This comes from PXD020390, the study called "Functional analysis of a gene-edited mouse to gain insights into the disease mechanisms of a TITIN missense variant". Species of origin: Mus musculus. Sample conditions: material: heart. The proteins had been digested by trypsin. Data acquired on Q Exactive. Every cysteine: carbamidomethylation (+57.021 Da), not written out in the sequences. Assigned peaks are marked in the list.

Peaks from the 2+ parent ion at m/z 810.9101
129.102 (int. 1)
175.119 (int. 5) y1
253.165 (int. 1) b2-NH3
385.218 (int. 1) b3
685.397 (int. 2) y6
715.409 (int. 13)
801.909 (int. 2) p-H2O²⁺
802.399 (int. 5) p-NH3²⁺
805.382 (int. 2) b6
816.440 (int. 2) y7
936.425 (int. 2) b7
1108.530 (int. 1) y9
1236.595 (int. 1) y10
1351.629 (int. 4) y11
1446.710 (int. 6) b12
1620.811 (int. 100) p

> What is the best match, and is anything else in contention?
IRDQYEMPGKLDR (99%)